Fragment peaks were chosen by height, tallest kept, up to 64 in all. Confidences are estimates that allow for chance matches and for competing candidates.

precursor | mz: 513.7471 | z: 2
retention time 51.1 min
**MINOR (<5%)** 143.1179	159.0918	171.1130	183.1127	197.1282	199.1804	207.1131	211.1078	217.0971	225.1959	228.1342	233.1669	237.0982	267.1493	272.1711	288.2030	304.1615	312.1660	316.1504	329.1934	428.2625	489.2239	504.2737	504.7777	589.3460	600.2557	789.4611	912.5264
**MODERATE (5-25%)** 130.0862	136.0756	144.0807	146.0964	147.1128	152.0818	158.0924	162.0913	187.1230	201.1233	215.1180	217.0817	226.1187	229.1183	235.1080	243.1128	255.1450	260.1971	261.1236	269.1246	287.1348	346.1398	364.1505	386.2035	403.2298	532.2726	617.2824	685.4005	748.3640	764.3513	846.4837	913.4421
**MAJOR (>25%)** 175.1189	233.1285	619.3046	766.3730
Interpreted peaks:
- y1-NH3, 158.09
- y1, 175.12
- int. EV-CO, 201.12
- int. FS-CO, 207.11
- int. EV-H2O, 211.11
- int. SE, 217.08
- int. FS-H2O, 217.10
- int. EV, 229.12
- a2, 233.13
- int. FS, 235.11
- b2-H2O, 243.11
- b2, 261.12
- y2-NH3, 287.13
- y2, 304.16
- int. SEV, 316.15
- int. FSE-H2O, 346.14
- int. FSE, 364.15
- y3-NH3, 386.20
- y3, 403.23
- y4, 532.27
- y5, 619.30
- y6-H2O, 748.36
- y6, 766.37
- y7, 913.44
Peptide call: (ac)-AFFSEVER (99%)
Modified residues: acetylation on the N-terminus | Elemental formula: C47H67N11O15 | Explained intensity: 65% | Bonds covered: 7 of 7 | Residues whose order the peaks leave open: none

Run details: The sample was prepared from Homo sapiens. Sample conditions: clinical group: histologically normal; time: fetal; material: heart; extract: SDS-PAGE gel protein fractionation; method: gel fractionation, LTQ Orbitrap Velos; fraction: 16. enzyme=trypsin. Fragmentation was done with HCD.